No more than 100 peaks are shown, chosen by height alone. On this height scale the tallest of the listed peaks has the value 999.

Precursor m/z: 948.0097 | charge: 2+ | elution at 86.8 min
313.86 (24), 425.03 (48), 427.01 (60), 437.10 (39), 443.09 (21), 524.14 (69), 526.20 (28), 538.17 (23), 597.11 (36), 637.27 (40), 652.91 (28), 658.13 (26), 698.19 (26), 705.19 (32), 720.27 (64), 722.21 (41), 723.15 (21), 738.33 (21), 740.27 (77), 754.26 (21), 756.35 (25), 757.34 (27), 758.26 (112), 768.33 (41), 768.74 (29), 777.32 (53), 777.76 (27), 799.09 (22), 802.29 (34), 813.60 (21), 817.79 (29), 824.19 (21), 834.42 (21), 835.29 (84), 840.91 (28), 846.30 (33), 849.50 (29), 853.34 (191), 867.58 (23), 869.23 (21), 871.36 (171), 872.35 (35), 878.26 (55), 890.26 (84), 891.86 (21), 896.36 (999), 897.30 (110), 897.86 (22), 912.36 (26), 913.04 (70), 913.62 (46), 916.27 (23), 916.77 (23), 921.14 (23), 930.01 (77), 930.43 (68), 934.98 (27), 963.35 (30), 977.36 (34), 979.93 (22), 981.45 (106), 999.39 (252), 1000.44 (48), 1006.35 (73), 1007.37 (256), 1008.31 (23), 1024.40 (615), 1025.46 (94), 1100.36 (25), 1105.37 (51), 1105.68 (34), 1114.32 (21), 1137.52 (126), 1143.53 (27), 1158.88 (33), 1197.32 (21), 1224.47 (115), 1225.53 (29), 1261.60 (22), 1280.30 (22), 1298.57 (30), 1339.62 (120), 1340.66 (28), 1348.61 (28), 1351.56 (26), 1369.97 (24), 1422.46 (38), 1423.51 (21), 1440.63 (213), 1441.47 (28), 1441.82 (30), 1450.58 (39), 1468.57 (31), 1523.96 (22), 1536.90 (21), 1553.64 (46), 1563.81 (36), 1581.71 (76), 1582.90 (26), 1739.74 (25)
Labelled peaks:
| m/z | ion |
|---|---|
| 427.01 | y4 |
| 437.10 | b4-H2O |
| 526.20 | y5 |
| 538.17 | b5-H2O |
| 698.19 | y7 |
| 740.27 | b7-H2O |
| 758.26 | b7 |
| 777.32 | y15²⁺ |
| 853.34 | b8-H2O |
| 871.36 | b8 |
| 872.35 | b8+i |
| 878.26 | y9-H2O |
| 896.36 | y9 |
| 897.30 | y9+i |
| 981.45 | b9-H2O |
| 999.39 | b9 |
| 1000.44 | b9+i |
| 1006.35 | y10-H2O |
| 1007.37 | y10-NH3 |
| 1008.31 | y10-NH3+i |
| 1024.40 | y10 |
| 1025.46 | y10+i |
| 1137.52 | y11 |
| 1224.47 | y12 |
| 1225.53 | y12+i |
| 1298.57 | b12 |
| 1339.62 | y13 |
| 1340.66 | y13+i |
| 1351.56 | b13-H2O |
| 1440.63 | y14 |
| 1441.47 | y14+i |
| 1450.58 | b14-H2O |
| 1468.57 | b14 |
| 1553.64 | y15 |
| 1563.81 | b15-H2O |
| 1581.71 | b15 |
| 1582.90 | b15+i |
| 1739.74 | b17 |
Best hit: ELVITDSIQPTTAVLSAH
Conf.: 99%
Calculated mass: 1894.0048 Da; Neutral mass: 1894.005 Da; Cleavage: one end was not made by the enzyme; Residues whose order the peaks leave open: E1-V3, P10-T11, S16-A17

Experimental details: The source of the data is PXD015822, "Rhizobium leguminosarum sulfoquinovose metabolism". In terms of species, the sample is from Rhizobium cf. leguminosarum. The study examines how Rhizobium leguminosarum metabolises sulfoquinovose by comparing whole-cell proteomes of cultures grown with and without sulfoquinovose. Five biological replicates per growth condition were analysed by label-free quantification. The protease used was trypsin. These are CID spectra acquired on LTQ Orbitrap Elite. The fragment scans are low resolution (about ±0.5 m/z).